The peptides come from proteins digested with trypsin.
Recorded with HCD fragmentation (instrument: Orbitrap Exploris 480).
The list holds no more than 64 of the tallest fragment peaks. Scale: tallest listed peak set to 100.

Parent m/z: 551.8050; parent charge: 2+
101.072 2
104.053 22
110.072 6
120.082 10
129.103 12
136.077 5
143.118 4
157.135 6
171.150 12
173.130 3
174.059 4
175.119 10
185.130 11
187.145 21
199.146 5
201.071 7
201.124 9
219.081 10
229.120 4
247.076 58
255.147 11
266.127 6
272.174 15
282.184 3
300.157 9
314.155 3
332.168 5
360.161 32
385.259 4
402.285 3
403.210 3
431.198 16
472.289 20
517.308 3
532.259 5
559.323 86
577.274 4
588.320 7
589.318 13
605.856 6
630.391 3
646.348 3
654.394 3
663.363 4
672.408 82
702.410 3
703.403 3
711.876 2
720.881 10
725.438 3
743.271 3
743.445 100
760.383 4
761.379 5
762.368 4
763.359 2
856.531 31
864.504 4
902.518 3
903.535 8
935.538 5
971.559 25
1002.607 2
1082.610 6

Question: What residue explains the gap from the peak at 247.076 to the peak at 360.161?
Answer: It works out to 113.085, which fits leucine or isoleucine (L/I) (residue mass 113.084).

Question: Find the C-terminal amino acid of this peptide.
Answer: Arginine [R].

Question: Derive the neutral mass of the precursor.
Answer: Subtract 1.00728 from the m/z and multiply the result by 2: 1101.595 Da.

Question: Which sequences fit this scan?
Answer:
- MDIALSSLPR (confidence 99%)

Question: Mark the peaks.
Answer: {"743.45": "y_7", "559.32": "y_5", "672.41": "y_6", "247.08": "b_2", "360.16": "b_3", "856.53": "y_8", "971.56": "y_9", "104.05": "Imm-M", "472.29": "y_4", "431.20": "b_4", "272.17": "y_2", "185.13": "IA internal", "255.15": "y_2-NH3", "219.08": "a_2", "175.12": "y_1", "300.16": "DIA internal", "201.12": "LS internal", "157.14": "IA-CO internal", "332.17": "a_3", "385.26": "y_3", "229.12": "DI internal", "173.13": "LS-CO internal", "725.44": "y_7-H2O", "654.39": "y_6-H2O"}

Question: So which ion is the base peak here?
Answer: At m/z 743.445: y_7, corresponding to the last 7 residues (ALSSLPR), charge 1+.

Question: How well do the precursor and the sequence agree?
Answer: Compared with the calculated m/z (551.7999), the error amounts to +9.3 ppm.

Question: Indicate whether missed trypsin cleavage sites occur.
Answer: Missed sites: 0.